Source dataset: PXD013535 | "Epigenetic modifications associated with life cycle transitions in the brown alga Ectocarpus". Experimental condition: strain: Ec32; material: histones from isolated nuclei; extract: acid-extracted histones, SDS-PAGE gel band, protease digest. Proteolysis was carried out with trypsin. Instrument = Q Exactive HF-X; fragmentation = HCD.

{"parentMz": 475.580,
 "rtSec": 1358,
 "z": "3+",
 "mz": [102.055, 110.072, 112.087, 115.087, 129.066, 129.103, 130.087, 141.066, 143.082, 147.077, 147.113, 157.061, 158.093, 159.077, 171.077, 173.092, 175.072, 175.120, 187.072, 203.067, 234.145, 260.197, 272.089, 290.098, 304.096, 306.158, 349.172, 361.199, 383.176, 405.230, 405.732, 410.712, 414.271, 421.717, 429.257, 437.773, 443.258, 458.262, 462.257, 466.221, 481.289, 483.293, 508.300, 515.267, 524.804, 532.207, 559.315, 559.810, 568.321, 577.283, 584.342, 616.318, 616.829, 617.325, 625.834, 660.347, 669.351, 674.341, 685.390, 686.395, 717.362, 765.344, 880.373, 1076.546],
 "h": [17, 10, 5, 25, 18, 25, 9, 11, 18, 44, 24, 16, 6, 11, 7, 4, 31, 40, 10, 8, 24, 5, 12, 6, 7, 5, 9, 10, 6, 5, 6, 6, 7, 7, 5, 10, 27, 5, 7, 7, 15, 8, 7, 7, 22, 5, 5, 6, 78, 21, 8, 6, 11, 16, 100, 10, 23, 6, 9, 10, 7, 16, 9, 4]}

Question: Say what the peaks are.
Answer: 110.072 is H immonium, 112.087 is R-NH3 immonium, 147.077 is a2, 157.061 is b2-H2O, 158.093 is y1-NH3, 175.072 is b2, 175.120 is y1, 203.067 is SD internal, 272.089 is b3-H2O, 290.098 is b3, 429.257 is y7-NH3^2, 437.773 is y7^2, 481.289 is y8^2, 508.300 is y4, 524.804 is y9^2, 559.315 is y10-H2O^2, 559.810 is y10-NH3^2, 568.321 is y10^2, 616.829 is y11-H2O^2, 617.325 is y11-NH3^2, 625.834 is y11^2, 660.347 is y12-H2O^2, 669.351 is y12^2

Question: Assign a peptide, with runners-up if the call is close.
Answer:
- SSDSSSPLRPVHR (confidence 0.99)